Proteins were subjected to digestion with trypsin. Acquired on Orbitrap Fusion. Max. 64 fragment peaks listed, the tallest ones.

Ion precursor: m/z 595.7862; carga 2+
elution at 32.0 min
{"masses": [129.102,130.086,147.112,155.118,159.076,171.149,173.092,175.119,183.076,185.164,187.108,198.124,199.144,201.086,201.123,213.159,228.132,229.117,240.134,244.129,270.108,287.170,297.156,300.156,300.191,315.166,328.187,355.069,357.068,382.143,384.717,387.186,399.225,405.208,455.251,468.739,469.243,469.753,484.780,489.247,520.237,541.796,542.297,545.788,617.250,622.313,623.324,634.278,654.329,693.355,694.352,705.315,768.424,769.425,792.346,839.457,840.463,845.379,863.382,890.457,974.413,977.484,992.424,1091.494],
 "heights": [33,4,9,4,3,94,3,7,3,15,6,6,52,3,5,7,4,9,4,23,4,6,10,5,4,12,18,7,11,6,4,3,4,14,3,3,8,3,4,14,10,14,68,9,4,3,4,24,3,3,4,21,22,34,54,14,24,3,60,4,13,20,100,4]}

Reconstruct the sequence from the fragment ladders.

For precursor m/z 595.7862 and charge 2+: neutral mass 1189.558 Da.

y ions, from the C-terminus, starting at water plus a proton (19.018):
y1 175.119: +156.101 = R
y3 405.208: +230.089 = possibly E + T, or M + V
y4 520.237: +115.029 = D
y5 634.278: +114.041 = N
y6 705.315: +71.037 = A
y7 792.346: +87.031 = S
y8 863.382: +71.036 = A
y9 992.424: +129.042 = E
y10 1091.494: +99.070 = V
Last y ion to whole peptide (MH+): 99.07 = V

The b series goes from the N-terminus, and its starting value is a proton (1.007):
b2 199.144: +198.137 = a mass that would fit V + V
b3 328.187: +129.043 = E
b4 399.225: +71.038 = A

Reading, N- to C-terminus: VVEASAND{230.089}R (unresolved stretches are given as masses).

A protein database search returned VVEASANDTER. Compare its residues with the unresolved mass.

The gap of 230.089 is TE, calculated 230.090.
Its calculated mass is 1189.557 Da, and the precursor gives 1189.558.

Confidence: very strong
Ion assignments: 992.424 [y9] | 171.149 [a2] | 863.382 [y8] | 792.346 [y7] | 199.144 [b2] | 634.278 [y5] | 705.315 [y6] | 328.187 [b3] | 405.208 [y3] | 974.413 [y9-H2O] | 520.237 [y4] | 229.117 [int. VE] | 175.119 [y1] | 201.123 [int. VE-CO] | 300.156 [int. VEA] | 617.250 [y5-NH3] | 1091.494 [y10] | 399.225 [b4] | 300.191 [a3] | 159.076 [int. AS] | 173.092 [int. EA-CO] | 183.076 [int. EA-H2O] | 845.379 [y8-H2O] | 201.086 [int. EA] | 387.186 [int. VEAS]